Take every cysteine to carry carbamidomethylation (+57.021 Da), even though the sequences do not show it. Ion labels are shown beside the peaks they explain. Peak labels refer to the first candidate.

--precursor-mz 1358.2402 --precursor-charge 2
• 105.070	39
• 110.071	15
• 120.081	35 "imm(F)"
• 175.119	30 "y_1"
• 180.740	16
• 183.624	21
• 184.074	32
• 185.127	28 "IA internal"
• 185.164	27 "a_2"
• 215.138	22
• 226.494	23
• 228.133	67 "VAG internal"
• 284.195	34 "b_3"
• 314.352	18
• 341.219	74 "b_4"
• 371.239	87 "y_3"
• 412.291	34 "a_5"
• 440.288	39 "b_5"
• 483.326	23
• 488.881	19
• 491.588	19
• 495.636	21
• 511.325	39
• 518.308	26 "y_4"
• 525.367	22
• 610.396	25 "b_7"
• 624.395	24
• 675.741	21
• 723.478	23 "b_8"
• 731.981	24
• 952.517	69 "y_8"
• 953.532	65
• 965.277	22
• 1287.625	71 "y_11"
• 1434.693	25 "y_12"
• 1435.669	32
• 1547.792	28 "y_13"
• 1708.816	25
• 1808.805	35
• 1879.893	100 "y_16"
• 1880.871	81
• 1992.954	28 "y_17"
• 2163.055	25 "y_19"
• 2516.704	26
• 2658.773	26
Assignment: IVAGVLGLIATCLFGYDAYVTFPVR (prob. 0.99)
Molecular formula: C129H199N29O33S
Monoisotopic mass: 2714.4506 Da
Precursor error: +5.6 ppm
Bonds covered: 14 of 24
Species: Homo sapiens
Measured neutral mass: 2714.466 Da
Order not shown by the fragments: I1-A3, A10-C12, G15-D17, A18-T21, P23-V24

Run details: The sample under study is from Homo sapiens. enzyme=trypsin. Precursor fragmentation: HCD.